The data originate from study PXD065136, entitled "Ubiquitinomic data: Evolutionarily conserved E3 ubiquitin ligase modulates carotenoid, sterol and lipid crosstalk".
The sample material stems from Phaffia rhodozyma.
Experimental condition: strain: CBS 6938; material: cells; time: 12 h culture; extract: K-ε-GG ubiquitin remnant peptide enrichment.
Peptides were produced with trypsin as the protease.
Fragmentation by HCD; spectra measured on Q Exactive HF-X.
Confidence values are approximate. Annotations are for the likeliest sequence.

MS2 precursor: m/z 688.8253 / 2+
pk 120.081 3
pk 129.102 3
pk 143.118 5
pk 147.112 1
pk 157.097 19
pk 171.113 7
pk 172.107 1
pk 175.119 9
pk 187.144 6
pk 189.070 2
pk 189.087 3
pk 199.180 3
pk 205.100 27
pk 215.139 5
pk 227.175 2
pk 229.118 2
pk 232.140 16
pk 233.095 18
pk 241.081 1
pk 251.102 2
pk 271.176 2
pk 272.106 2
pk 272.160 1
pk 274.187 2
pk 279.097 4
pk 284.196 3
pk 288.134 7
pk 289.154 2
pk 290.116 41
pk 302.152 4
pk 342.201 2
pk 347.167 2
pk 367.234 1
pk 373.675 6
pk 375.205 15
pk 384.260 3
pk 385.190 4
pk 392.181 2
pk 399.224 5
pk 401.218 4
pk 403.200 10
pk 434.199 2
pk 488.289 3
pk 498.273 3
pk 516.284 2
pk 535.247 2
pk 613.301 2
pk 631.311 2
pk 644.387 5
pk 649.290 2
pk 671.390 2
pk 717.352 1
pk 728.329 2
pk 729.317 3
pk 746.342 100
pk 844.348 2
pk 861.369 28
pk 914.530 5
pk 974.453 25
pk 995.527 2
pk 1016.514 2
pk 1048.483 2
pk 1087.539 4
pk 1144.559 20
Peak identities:
175.119: y1 +R
232.140: y2 +G
347.167: y3 +D
434.199: y4 +S
535.247: y5 +T
649.290: y6 +N
746.342: y7 +P
373.675: y7++
861.369: y8 +D
974.453: y9 +L
1087.539: y10 +L
1144.559: y11 +G
233.095: b2 +TM
290.116: b3 +G
403.200: b4 +L
516.284: b5 +L
631.311: b6 +D
728.329: y7-H2O
729.317: y7-NH3
844.348: y8-NH3
272.106: b3-H2O
385.190: b4-H2O
498.273: b5-H2O
613.301: b6-H2O
205.100: a2
375.205: a4
488.289: a5
143.118: GL-CO internal
171.113: GL internal
189.070: MG internal
189.087: TS internal
199.180: LL-CO internal
227.175: LL internal
229.118: LD internal
284.196: GLL internal
302.152: MGL internal
342.201: LLD internal
399.224: GLLD internal
Best candidate: TMGLLDPNTSDGR
Probability correct: 0.99
Could also be: -
Modified residues: none | Elemental formula: C55H93N17O22S | Calculated mass: 1375.6402 Da | Mass error: -3.0 ppm | Matched intensity: 81% | Cleavages seen: 11 of 12 | Precursor neutral mass: 1375.636 Da